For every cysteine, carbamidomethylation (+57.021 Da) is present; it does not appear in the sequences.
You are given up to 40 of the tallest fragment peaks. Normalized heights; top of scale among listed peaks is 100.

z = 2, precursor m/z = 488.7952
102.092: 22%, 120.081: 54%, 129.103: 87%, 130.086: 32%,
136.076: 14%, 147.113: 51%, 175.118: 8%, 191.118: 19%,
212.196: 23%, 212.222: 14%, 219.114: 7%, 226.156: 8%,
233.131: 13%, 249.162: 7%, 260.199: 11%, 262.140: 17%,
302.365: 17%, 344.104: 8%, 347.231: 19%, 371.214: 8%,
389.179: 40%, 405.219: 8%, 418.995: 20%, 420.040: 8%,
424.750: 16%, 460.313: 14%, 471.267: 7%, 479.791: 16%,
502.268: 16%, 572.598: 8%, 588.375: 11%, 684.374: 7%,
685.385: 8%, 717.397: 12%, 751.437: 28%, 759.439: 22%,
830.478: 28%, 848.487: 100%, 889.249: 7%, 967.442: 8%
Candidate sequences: {"KPYQLSLK": "99%"}
Monoisotopic mass: 975.5753 Da; Error: +0.5 ppm; Share of listed intensity explained: 57%; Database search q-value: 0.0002; Protein: Glutamyl-tRNA(Gln) amidotransferase subunit B, mitochondrial (PET112, P33893); Residues: 337-344; Species: Saccharomyces cerevisiae; Observed mass: 975.576 Da
Marked peaks: y1-H2O at 129.103, y1-NH3 at 130.086, immonium Y at 136.076, y1 at 147.113, b2 at 226.156, y2 at 260.199, y3 at 347.231, b3-H2O at 371.214, y7^2+ at 424.750, y4 at 460.313, prec-H2O^2+ at 479.791, internal PYQL at 502.268, y5 at 588.375, b6 at 717.397, y6 at 751.437, b7 at 830.478, y7 at 848.487

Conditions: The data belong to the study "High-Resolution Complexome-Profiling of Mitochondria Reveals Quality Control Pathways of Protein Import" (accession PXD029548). The sample was prepared from Saccharomyces cerevisiae. Sample conditions: material: isolated mitochondria; extract: digitonin-solubilised protein complexes, blue native gel slice; fraction: gel slice 113. The protease used was trypsin. Acquired on Orbitrap Exploris 480.